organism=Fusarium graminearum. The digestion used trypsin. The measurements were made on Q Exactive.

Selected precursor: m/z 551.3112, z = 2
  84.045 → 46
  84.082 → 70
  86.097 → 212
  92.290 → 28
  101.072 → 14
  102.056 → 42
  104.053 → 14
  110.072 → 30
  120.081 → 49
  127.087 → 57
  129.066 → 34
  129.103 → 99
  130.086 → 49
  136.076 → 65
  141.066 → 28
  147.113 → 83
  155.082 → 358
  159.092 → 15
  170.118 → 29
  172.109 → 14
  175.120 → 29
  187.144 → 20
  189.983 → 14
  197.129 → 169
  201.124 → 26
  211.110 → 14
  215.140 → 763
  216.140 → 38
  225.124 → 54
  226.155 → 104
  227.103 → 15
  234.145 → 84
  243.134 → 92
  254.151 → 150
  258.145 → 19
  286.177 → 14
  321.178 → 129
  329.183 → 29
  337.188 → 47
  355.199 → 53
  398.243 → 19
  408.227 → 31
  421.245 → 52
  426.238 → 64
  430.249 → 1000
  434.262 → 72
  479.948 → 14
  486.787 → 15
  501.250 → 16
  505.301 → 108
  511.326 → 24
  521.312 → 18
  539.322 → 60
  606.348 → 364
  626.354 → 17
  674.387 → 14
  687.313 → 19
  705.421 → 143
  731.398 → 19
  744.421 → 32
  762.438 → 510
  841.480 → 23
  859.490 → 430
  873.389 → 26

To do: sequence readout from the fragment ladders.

The precursor at m/z 551.3112, charge 2+, has a neutral mass of 1100.608 Da.

y ladder, read from the C-terminal end, beginning with water plus a proton (19.018):
y1 147.113: +128.095 = K
y2 234.145: +87.032 = S
y3 321.178: +87.033 = S
y4 434.262: +113.084 = L/I
y5 505.301: +71.039 = A
y6 606.348: +101.047 = T
y7 705.421: +99.073 = V
y8 762.438: +57.017 = G
y9 859.490: +97.052 = P
How far from the last y ion to MH+? 242.13 = a gap consistent with E + L/I, or K + N

From these steps alone: [242.13 Da]PGVTALSSK. I and L are not distinguished.

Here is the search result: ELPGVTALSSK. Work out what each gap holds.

- EL: calculated 242.127, observed 242.13
The peptide's calculated mass is 1100.608 Da.

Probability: 0.99
Explained peaks: 84.045 is immonium E-H2O; 84.082 is immonium K-NH3; 86.097 is immonium L/I; 102.056 is a1; 127.087 is internal PG-CO; 129.103 is y1-H2O; 130.086 is y1-NH3; 147.113 is y1; 155.082 is internal PG; 201.124 is internal VT; 215.140 is a2; 225.124 is b2-H2O; 234.145 is y2; 243.134 is b2; 254.151 is internal PGV; 258.145 is internal GVT; 286.177 is internal TAL; 321.178 is y3; 329.183 is internal GVTA; 355.199 is internal PGVT; 421.245 is y9-H2O++; 426.238 is internal PGVTA; 430.249 is y9++; 434.262 is y4; 486.787 is y10++; 505.301 is y5; 539.322 is internal PGVTAL; 606.348 is y6; 705.421 is y7; 744.421 is y8-H2O; 762.438 is y8; 841.480 is y9-H2O; 859.490 is y9